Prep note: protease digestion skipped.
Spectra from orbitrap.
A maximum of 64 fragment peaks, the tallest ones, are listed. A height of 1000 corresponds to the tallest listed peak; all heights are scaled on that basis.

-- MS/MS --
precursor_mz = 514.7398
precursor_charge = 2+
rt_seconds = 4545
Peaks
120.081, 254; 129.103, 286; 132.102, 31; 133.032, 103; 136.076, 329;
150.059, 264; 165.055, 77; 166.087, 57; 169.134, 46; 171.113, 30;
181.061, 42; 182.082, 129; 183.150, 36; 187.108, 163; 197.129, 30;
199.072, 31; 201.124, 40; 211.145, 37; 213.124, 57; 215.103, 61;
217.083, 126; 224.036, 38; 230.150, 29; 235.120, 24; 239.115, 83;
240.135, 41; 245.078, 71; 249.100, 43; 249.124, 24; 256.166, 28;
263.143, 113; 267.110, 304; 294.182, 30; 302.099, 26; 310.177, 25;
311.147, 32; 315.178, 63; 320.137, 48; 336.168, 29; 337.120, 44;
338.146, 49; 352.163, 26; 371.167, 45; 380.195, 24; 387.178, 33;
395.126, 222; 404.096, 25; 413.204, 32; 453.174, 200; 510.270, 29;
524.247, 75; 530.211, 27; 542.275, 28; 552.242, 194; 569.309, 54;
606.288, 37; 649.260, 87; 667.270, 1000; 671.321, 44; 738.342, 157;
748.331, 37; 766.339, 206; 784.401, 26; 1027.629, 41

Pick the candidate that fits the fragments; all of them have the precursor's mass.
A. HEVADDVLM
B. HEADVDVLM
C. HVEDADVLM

B
The counts of b and y ions that match are 6 for A, 8 for B and 5 for C.

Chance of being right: 0.99
Fragment assignments: 150.059 = y1, 187.108 = internal DV-28, 215.103 = internal DV, 239.115 = a2, 249.100 = b2-18, 263.143 = y2, 267.110 = b2, 320.137 = b3-18, 338.146 = b3, 453.174 = b4, 524.247 = a5, 552.242 = b5, 649.260 = b6-18, 667.270 = b6, 738.342 = a7, 748.331 = b7-18, 766.339 = b7